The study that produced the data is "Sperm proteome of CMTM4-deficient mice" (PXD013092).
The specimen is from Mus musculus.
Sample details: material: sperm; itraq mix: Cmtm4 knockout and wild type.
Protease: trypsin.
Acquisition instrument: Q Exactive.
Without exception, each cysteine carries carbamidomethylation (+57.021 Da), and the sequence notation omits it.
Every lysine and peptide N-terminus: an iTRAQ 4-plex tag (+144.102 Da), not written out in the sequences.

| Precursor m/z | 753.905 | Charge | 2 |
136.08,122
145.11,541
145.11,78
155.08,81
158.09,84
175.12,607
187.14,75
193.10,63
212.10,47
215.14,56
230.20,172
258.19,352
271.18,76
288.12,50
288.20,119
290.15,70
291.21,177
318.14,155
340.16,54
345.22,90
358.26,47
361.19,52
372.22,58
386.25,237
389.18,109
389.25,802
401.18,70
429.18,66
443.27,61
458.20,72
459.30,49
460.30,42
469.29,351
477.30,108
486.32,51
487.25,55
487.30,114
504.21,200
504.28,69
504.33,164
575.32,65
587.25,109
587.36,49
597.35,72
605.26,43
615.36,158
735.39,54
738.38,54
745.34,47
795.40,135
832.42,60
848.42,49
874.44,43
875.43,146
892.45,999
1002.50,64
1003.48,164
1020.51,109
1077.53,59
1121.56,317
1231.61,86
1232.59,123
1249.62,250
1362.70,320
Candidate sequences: {"IQTQPGYAN(+0.98)TLR": "firm"}
Calculated monoisotopic mass: 1505.7960 Da | Cleavages seen: 11 of 11 | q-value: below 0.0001 | Protein: Solute carrier family 25 member 3 (Slc25a3, Q8VEM8) | Organism: Mus musculus
Annotated peaks:
immonium Y	136.08
intact tag	145.11
PG internal	155.08
y1-NH3	158.09
y1	175.12
TL-CO internal	187.14
TL internal	215.14
a1	230.20
b1	258.19
y2-NH3	271.18
AN(+0.98)T internal	288.12
y2	288.20
PGY internal	318.14
a2	358.26
y3-NH3	372.22
b2	386.25
PGYA internal	389.18
y3	389.25
a3	459.30
b3-H2O	469.29
y4-NH3	487.25
b3	487.30
PGYAN(+0.98) internal	504.21
y4	504.28
y5	575.32
a4	587.36
b4-H2O	597.35
PGYAN(+0.98)T internal	605.26
b4	615.36
y6	738.38
y7	795.40
y8-H2O	874.44
y8-NH3	875.43
y8	892.45
y9-H2O	1002.50
y9-NH3	1003.48
y9	1020.51
y10	1121.56
y11-H2O	1231.61
y11-NH3	1232.59
y11	1249.62